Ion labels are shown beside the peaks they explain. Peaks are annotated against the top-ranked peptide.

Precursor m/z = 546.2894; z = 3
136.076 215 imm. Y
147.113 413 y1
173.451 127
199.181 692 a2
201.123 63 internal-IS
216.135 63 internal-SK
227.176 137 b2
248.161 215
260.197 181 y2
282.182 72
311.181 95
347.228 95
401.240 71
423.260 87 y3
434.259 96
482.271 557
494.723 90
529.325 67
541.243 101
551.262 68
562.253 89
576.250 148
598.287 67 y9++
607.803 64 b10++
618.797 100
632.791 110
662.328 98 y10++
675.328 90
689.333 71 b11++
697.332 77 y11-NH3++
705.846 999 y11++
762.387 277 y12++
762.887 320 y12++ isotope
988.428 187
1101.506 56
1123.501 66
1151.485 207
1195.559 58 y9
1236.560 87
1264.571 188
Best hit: IISKEDRNEEYLK
Confidence in the match: firm
PTMs: none; Molecular formula: C71H117N19O25; Intensity explained: 57%; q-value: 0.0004; Taxon: Fusobacterium nucleatum; Order not shown by the fragments: E5-E10

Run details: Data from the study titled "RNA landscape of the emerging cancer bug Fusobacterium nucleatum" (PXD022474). The biological source of the sample is Fusobacterium nucleatum subsp. nucleatum ATCC 23726. Proteins alkylated, acetone precipitated and trypsin digested; peptides desalted and analysed by nano LC-MS/MS on an Orbitrap Fusion with PicoView ion source. Recorded for this sample: strain: ATCC 23726. The protein sample was treated with trypsin for digestion. The fragmentation method was HCD, and the measurements were made on Orbitrap Fusion.